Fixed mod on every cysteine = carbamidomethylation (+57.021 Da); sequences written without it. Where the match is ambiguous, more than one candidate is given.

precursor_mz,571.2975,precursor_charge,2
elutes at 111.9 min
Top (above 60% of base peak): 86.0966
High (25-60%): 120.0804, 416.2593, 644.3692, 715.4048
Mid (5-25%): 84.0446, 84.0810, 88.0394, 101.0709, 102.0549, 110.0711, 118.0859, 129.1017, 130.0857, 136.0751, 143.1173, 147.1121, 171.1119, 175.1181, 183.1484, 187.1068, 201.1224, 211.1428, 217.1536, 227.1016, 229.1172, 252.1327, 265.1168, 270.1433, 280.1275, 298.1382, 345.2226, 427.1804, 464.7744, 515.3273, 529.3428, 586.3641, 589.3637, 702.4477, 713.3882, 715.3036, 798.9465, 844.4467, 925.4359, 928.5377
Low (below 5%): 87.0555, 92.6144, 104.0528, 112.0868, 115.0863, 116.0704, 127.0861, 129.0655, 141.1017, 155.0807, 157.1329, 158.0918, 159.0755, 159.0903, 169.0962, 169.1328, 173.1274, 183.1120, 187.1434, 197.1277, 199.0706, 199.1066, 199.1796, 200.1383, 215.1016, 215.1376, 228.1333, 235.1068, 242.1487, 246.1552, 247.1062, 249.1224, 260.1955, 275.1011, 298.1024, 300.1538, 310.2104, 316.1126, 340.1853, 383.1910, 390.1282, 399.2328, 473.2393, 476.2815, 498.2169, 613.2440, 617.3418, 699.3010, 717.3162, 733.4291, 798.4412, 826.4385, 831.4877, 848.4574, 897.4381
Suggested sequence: (-17.03)-QSVEADIAGLR (0.99)
Modifications: cyclisation to pyroglutamate on the N-terminus; Precursor mass error: +2.6 ppm; Cleavages seen: 8 of 10; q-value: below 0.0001; Measured neutral mass: 1140.580 Da; Order not shown by the fragments: Q1-S2, G9-L10
Assignments: a1 (84.0446) | immonium L/I (86.0966) | immonium D (88.0394) | immonium Q (101.0709) | immonium E (102.0549) | immonium R-NH3 (112.0868) | y1-NH3 (158.0918) | y1 (175.1181) | b2 (199.0706) | int IAG (242.1487) | a3 (270.1433) | b3-H2O (280.1275) | int EAD-H2O (298.1024) | b3 (298.1382) | int VEA (300.1538) | int EAD (316.1126) | y3 (345.2226) | y4-NH3 (399.2328) | y4 (416.2593) | b4 (427.1804) | b5 (498.2169) | y5 (529.3428) | b6 (613.2440) | y6 (644.3692) | y7 (715.4048) | y8-H2O (826.4385) | y8 (844.4467)

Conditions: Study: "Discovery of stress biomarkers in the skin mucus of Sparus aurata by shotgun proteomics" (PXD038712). Species of origin: Sparus aurata. enzyme=trypsin. The measurements were made on Q Exactive.